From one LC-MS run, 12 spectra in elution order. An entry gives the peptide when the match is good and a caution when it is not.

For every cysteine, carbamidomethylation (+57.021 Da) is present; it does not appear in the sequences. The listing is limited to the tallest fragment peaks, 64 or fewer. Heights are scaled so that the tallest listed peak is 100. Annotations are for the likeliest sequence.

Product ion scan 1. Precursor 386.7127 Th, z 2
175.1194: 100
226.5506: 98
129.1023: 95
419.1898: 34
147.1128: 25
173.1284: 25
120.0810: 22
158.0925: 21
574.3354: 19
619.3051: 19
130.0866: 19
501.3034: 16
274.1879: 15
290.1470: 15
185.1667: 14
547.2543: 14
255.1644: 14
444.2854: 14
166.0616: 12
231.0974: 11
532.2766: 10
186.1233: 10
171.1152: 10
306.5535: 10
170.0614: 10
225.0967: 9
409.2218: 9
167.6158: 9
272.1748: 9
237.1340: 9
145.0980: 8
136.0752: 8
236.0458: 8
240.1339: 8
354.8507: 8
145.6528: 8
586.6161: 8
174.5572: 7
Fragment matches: none
Candidate: unidentified

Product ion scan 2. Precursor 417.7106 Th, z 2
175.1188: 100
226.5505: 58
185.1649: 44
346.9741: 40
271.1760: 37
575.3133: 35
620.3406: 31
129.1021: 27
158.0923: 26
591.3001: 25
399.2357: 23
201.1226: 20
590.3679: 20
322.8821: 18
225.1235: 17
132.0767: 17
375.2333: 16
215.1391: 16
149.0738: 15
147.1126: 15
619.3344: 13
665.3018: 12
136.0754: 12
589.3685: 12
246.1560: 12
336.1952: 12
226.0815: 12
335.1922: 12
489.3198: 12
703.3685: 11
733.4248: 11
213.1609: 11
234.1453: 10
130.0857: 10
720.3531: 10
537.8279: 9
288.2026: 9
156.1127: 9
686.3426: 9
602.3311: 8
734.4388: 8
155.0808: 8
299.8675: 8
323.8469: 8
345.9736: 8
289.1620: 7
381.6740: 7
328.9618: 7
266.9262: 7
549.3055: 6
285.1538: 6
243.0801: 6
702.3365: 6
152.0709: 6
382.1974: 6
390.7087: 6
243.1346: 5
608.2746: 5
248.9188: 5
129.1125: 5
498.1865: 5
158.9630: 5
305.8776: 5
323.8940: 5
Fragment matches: none
Candidate: unknown

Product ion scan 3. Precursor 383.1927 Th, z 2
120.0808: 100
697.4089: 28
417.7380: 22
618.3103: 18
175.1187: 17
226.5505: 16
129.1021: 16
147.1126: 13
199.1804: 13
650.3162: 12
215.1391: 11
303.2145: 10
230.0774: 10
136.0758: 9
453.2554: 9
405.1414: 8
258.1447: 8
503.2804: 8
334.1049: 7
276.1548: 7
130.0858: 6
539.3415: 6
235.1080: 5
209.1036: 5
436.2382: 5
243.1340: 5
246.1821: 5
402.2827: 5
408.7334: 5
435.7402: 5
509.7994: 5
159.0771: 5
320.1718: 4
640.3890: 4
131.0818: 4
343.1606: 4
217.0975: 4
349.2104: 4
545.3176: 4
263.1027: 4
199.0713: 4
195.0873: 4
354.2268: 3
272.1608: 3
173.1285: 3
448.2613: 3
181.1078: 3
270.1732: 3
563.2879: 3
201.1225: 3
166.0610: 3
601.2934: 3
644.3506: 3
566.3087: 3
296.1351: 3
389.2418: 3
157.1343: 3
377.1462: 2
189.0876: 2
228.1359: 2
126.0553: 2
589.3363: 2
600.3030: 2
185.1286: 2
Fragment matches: none
Candidate: not identified

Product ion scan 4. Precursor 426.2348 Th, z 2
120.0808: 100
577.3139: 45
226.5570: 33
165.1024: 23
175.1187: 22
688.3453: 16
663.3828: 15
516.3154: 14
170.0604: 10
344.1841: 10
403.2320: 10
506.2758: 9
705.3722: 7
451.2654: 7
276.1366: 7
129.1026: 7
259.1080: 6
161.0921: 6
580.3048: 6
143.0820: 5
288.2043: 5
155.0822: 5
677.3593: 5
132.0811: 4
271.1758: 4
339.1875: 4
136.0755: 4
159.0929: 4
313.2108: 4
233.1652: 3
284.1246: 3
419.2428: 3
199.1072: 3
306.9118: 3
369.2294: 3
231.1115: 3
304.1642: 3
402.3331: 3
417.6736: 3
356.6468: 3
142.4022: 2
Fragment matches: y1 at 175.1187; y2 at 304.1642; y3 at 403.2320; y4 at 516.3154; y5 at 663.3828; b6 at 677.3593; a2 at 161.0921; imm(F) at 120.0808
Candidate: STFLVER 80%

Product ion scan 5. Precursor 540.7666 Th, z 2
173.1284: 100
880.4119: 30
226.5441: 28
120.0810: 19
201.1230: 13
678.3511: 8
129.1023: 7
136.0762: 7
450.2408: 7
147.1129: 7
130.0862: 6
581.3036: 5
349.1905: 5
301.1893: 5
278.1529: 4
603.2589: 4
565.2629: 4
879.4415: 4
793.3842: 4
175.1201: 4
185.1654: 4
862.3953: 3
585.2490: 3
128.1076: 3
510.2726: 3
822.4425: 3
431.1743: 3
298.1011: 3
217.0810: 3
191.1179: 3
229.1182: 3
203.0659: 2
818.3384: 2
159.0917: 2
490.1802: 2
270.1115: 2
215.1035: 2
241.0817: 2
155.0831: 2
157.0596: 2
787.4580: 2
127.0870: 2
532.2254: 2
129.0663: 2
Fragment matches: none
Candidate: none found

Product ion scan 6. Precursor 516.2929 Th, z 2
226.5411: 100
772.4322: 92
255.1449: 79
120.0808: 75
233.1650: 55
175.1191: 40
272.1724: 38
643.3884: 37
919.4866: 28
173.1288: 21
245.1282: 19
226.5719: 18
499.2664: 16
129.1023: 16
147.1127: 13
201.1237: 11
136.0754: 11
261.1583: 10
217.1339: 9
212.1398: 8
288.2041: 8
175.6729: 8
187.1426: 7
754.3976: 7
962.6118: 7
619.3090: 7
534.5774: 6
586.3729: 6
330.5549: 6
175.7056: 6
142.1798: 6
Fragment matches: none
Candidate: unknown

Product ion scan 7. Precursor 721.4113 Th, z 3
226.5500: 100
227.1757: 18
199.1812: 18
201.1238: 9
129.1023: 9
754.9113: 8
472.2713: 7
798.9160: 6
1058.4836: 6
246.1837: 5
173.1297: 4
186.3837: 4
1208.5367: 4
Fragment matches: y2 at 246.1837; y4 at 472.2713; y13^2+ at 754.9113; b2 at 227.1757; y1-H2O at 129.1023; a2 at 199.1812
Candidate: IIVIQSPQQEAQKLNPEVK 60%

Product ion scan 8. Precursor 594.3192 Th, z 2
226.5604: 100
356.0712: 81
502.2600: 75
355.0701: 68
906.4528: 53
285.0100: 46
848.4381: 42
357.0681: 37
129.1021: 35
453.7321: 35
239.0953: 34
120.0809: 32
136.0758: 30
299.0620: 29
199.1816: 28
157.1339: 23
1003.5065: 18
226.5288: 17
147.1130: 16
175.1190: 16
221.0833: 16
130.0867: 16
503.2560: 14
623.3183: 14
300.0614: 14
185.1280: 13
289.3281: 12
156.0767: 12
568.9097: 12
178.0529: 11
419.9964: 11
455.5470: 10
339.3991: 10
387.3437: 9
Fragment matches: y1 at 147.1130; y8 at 906.4528; y8^2+ at 453.7321; y9 at 1003.5065; y9^2+ at 502.2600; b2 at 185.1280; y1-H2O at 129.1021; y1-NH3 at 130.0867; a2 at 157.1339; imm(F) at 120.0809
Candidate: LAPPADELFSK 70%

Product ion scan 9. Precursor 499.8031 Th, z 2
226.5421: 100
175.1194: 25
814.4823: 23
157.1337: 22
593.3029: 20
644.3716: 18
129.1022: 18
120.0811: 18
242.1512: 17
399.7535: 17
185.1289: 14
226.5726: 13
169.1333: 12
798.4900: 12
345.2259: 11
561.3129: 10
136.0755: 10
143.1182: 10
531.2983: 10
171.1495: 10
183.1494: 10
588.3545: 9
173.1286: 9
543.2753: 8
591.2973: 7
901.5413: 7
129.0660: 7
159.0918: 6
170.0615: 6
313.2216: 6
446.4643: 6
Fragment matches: y1 at 175.1194; y3 at 345.2259; y6 at 644.3716; y8 at 814.4823; b2 at 185.1289; b3 at 242.1512; a2 at 157.1337
Candidate: ALGILADGIR 90%
Calculated mass: 997.5920 Da
Precursor mass error: -0.4 ppm
Cleavages seen: 5 of 9
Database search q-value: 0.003

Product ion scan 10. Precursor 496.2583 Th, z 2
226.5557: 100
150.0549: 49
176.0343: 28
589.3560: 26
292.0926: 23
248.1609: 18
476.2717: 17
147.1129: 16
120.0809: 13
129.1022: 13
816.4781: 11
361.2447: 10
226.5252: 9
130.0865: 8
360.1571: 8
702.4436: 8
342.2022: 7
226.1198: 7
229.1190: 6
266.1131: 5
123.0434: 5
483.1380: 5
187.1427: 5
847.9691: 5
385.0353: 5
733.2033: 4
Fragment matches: y1 at 147.1129; y2 at 248.1609; y3 at 361.2447; y4 at 476.2717; b2 at 229.1190; y1-H2O at 129.1022; y1-NH3 at 130.0865
Candidate: LDWTDLTK 95%
Calculated mass: 990.5022 Da
Precursor mass error: -0.2 ppm
Cleavages seen: 5 of 7
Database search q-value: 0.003

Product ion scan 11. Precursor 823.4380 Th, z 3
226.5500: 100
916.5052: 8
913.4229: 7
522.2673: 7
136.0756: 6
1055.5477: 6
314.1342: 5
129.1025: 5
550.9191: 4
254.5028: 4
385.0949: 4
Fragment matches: y4 at 522.2673; y8 at 1055.5477; b8 at 916.5052; imm(Y) at 136.0756
Candidate: ARPAYLMLPTDLAYEKIPSYR 60%

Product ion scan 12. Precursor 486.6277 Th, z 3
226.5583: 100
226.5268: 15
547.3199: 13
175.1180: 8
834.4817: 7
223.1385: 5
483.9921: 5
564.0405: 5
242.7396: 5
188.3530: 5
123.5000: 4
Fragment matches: y1 at 175.1180; y5 at 547.3199; y8 at 834.4817
Candidate: LIAQVVSSITASLR 60%

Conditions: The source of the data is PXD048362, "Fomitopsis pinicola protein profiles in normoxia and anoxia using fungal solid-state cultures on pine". The sample was sourced from Fomitopsis pinicola. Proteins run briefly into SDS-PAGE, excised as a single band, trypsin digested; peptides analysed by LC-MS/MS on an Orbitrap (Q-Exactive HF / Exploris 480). For digestion, trypsin was used. Data acquired on Orbitrap Exploris 480.